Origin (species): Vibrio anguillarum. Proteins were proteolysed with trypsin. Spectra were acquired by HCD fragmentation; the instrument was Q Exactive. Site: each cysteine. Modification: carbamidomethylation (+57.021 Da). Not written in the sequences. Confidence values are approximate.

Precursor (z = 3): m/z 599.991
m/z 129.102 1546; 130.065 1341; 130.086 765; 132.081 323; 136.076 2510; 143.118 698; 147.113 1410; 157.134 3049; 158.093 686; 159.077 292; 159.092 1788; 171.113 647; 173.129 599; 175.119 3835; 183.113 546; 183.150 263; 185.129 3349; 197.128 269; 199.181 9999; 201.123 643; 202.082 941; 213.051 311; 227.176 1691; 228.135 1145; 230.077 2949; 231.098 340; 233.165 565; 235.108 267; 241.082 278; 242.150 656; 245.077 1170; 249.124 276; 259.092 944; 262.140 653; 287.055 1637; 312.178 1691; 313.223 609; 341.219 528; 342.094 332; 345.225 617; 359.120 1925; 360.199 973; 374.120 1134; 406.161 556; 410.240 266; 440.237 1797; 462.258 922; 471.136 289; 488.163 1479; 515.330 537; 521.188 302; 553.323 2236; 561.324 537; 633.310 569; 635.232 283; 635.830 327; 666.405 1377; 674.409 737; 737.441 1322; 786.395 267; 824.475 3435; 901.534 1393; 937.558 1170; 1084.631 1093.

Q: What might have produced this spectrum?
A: LINDEEFISAILQHR 99%

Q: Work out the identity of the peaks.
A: {"a2": 199.181, "y1": 175.119, "y7": 824.475, "internal ND": 230.077, "y4": 553.323, "internal NDE": 359.120, "y3": 440.237, "b2": 227.176, "y2": 312.178, "internal NDEE": 488.163, "y5": 666.405, "y6": 737.441, "internal DE": 245.077, "y8": 937.558, "internal IN": 228.135, "internal DEE": 374.120, "y9": 1084.631, "internal EE": 259.092, "internal ND-CO": 202.082, "y1-NH3": 158.093, "internal LQ": 242.150, "internal IS": 201.123, "a3": 313.223, "internal IS-CO": 173.129, "internal EEF": 406.161, "internal IS-H2O": 183.113, "b3": 341.219, "internal EE-CO": 231.098, "internal DEEF": 521.188, "internal SA": 159.077, "internal EE-H2O": 241.082, "y13²⁺": 786.395}
Another precursor seems to contribute: LALGGILVSLDK (2+), giving y1 147.113, b2 185.129, y2 262.140, y4 462.258, y5 561.324, y6 674.409, y9 901.534